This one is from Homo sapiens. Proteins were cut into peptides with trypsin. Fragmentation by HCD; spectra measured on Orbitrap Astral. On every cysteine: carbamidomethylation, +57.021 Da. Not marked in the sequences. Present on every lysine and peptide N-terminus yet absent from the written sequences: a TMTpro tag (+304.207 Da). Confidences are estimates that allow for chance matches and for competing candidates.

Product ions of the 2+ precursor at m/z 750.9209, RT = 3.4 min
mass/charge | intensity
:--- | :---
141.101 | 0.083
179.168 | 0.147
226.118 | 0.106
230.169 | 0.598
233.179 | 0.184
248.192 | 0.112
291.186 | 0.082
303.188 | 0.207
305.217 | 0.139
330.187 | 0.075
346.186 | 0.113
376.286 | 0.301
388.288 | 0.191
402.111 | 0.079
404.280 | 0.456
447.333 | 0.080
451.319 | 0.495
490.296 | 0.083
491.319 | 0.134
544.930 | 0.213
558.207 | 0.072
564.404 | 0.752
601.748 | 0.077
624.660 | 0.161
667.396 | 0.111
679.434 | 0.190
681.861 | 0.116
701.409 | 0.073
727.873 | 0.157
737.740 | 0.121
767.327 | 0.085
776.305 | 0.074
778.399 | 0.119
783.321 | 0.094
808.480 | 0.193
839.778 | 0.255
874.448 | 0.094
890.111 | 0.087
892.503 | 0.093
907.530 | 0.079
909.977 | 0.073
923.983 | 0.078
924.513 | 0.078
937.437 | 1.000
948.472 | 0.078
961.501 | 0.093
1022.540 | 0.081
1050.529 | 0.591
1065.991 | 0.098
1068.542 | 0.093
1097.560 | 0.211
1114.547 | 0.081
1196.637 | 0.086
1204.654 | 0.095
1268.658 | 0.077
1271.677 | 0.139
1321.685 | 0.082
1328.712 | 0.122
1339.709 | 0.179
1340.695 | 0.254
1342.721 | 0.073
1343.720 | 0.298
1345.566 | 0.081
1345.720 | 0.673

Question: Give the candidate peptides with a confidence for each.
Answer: VSSDEDLK (firm, 99%)

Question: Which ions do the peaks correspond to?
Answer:
a1 376.286
b1 404.280
y1 451.319
b2 491.319
y2 564.404
y3 679.434
y4 808.480
b6 937.437
b7 1050.529
y7 1097.560

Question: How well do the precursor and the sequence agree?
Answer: The mass error is -3.7 ppm, as the calculated m/z is 750.9237.

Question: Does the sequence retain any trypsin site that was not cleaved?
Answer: Missed cleavages: none.